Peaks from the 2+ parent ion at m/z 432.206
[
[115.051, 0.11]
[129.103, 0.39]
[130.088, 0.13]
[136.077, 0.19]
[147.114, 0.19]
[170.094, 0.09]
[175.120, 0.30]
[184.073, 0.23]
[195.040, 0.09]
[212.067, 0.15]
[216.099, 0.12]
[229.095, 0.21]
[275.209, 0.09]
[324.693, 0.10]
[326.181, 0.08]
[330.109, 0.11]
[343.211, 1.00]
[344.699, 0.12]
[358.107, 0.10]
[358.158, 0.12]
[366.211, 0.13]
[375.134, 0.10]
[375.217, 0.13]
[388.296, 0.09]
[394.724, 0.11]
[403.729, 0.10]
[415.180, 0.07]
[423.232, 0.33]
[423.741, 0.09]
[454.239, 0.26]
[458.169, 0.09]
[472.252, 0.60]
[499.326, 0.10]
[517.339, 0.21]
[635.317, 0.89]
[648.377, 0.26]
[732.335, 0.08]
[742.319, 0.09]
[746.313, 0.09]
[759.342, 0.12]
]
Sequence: NNYEPAR
P(correct): 99%
Other possibilities: none found
Modifications: none | Share of listed intensity explained: 49% | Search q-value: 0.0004 | Protein match: Maltodextrin phosphorylase (SAMN02745219_00188, A0A1M6AL29) | Residues: 717-723 | Precursor neutral mass: 862.397 Da | Order taken from the database: P5-A6
Peak annotations: y3 = 343.211, y5 = 635.317, y4 = 472.252, y1 = 175.120, y4-H2O = 454.239, b2 = 229.095, Imm-Y = 136.077, b2-NH3 = 212.067, b3-NH3 = 375.134, y6-NH3 = 732.335, y3-NH3 = 326.181

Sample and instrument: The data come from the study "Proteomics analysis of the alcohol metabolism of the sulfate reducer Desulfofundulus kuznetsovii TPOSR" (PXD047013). The sample was obtained from Desulfofundulus sp. TPOSR. The proteins had been digested by trypsin. Instrument: Orbitrap Exploris 480, HCD.